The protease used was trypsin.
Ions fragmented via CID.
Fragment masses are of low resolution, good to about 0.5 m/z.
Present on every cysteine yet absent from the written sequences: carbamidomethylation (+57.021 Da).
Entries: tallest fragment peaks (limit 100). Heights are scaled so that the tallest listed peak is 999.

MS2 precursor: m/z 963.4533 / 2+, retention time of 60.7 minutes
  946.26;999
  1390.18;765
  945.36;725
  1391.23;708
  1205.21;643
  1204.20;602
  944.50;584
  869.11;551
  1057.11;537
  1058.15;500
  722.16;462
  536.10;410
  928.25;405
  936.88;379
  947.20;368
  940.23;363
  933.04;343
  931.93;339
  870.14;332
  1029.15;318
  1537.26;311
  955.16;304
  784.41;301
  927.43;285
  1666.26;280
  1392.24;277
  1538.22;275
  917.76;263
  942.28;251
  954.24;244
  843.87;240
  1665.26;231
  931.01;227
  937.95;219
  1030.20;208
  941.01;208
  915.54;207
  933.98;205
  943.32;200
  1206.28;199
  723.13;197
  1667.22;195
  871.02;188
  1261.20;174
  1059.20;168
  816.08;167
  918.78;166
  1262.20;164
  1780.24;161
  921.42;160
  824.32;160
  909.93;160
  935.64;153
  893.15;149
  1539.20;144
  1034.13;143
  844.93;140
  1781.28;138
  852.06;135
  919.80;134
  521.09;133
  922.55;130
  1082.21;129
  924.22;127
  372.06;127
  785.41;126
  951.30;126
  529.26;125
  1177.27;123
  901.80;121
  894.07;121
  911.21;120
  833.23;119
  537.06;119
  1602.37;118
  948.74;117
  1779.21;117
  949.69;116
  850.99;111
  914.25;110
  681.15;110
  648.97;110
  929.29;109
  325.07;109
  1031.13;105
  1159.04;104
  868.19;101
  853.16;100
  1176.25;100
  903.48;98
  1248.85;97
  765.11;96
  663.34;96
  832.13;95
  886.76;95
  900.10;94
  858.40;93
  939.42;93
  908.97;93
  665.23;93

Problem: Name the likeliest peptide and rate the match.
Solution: [Gln->pyro-Glu]-QGRPVCYNVFGEFQNK (0.99)

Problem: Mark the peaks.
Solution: 536.10 is y4 | 665.23 is y5 | 722.16 is y6 | 869.11 is y7 | 1082.21 is y9 | 325.07 is b3 | 521.09 is b5 | 681.15 is b6 | 1057.11 is b9 | 1204.20 is b10 | 1261.20 is b11 | 1390.18 is b12 | 1537.26 is b13 | 1665.26 is b14 | 852.06 is y7-NH3 | 816.08 is a7 | 954.24 is p-H2O(2+) | 955.16 is p-NH3(2+) | 537.06 is y4+i | 723.13 is y6+i | 870.14 is y7+i | 1262.20 is b11+i | 1391.23 is b12+i | 1538.22 is b13+i | 1666.26 is b14+i